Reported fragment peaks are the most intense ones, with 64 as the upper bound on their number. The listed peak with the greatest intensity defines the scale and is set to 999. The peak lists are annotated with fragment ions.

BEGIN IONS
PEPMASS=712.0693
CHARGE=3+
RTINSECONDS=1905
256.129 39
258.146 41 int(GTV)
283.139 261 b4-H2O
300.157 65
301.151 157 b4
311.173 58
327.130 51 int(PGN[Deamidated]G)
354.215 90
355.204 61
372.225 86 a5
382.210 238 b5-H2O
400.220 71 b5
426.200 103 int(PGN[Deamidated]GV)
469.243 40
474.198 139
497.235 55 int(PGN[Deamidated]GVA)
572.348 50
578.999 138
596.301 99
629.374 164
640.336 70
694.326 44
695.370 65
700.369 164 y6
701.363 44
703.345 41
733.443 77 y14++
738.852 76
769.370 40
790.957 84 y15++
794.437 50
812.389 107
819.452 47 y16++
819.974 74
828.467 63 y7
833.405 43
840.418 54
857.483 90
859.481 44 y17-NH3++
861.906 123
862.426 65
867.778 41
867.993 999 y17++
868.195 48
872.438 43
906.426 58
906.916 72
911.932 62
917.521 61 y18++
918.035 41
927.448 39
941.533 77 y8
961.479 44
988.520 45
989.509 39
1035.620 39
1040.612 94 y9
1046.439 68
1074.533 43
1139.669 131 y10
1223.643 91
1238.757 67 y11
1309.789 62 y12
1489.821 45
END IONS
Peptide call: AAGTVPGN[Deamidated]GVAVVVLKPLEDAR
Confidence in the match: 0.99
Modified residues: deamidation on N8; Calculated monoisotopic mass: 2133.1794 Da; Intensity explained: 52%; Backbone bonds with an ion: 12 of 21; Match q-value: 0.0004; Protein match: Phenolphthiocerol/phthiocerol polyketide synthase subunit E (MXAN_4001, Q1D592); Residues: 238-259; Precursor neutral mass: 2133.186 Da; Stretches of unproven order: A1-T4, G9-V10, P17-R22

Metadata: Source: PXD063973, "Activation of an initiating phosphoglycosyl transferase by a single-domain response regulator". The sample was obtained from Myxococcus xanthus DK 1622. Sample details: strain: DK1622 background; material: cells. Protein cleavage by trypsin. Spectra were recorded on Orbitrap Exploris 480 using HCD fragmentation.